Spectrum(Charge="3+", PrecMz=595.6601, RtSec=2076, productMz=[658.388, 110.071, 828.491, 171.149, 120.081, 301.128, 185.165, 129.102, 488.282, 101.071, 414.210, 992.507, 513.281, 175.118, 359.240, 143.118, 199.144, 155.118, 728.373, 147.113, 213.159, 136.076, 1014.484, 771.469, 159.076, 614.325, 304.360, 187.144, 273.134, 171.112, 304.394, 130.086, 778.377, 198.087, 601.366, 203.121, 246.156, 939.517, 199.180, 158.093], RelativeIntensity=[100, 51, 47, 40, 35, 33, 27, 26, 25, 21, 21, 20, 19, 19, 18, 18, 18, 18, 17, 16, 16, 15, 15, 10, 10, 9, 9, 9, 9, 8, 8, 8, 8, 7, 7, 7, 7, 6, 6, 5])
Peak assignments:
175.118	y1
246.156	y2
359.240	y3
488.282	y4
601.366	y5
658.388	y6
771.469	y7
828.491	y8
301.128	b2
414.210	b3
513.281	b4
614.325	b5
728.373	b7
158.093	y1-NH3
939.517	y9-NH3
273.134	a2
143.118	internal-GL-CO
159.076	internal-TG
171.112	internal-GL
185.165	internal-IV-CO
213.159	internal-IV
101.071	immonium Q
110.071	immonium H
136.076	immonium Y
Hits:
#1 HYIVTGGTQGLGLEIAR [near certain, 99%]
Modifications: none; Molecular formula: C79H129N23O24; Theoretical neutral mass: 1783.9581 Da; Mass error: +0.2 ppm; Matched intensity: 68%; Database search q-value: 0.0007; Protein match: Ketoreductase domain-containing protein (PCOR1329_LOCUS58396, A0ABN9VJS7); Residues: 22-38; Observed mass: 1783.958 Da; Order taken from the database: H1-Y2, T8-Q9

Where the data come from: Organism(s): Prorocentrum donghaiense. The sample: material: cells (field phytoplankton); setting: coastal sea, dinoflagellate bloom area; extract: tryptic peptides, high-pH reversed-phase fraction. The protease here was trypsin. Fragmentation by HCD; spectra measured on Q Exactive HF.